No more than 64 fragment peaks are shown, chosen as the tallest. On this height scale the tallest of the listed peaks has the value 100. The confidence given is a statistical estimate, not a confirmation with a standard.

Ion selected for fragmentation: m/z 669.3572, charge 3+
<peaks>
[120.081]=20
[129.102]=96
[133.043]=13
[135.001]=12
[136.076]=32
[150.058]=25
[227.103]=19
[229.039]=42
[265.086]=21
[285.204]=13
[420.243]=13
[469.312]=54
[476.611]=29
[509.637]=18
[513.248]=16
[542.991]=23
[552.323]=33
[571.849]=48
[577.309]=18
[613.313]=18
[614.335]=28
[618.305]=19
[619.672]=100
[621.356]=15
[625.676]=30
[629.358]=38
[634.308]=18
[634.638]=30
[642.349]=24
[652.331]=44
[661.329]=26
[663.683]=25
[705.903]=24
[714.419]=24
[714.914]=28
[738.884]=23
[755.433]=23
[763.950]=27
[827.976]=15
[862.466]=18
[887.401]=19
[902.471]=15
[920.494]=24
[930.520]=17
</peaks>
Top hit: KRLIGRRFDDAVVQSDM
Match probability: 0.99
Modifications: none | Elemental formula: C85H144N28O26S | Theoretical neutral mass: 2005.0527 Da | Explained intensity: 29% | Bond coverage: 8 of 16 | Protein match: Heat shock cognate 71 kDa protein (HSPA8, P11142) | Residues: 71-87 | Precursor neutral mass: 2005.050 Da
Ion assignments: y1 (150.06) | y2 (265.09) | b2 (285.20) | b9++ (571.85) | b10++ (629.36) | b12++ (714.42) | b13++ (763.95) | b14++ (827.98) | b12-NH3++ (705.90) | b13-NH3++ (755.43) | b16-NH3++ (920.49) | parent-NH3+++ (663.68) | Imm-F (120.08) | b12++ 13C (714.91)

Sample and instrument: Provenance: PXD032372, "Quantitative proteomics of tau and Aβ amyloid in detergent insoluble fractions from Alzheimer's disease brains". Material from Homo sapiens was analysed. Sample details: material: frontal cortex; clinical group: Alzheimer's disease. Protease used: Lys-N. Instrument: Orbitrap Eclipse, HCD.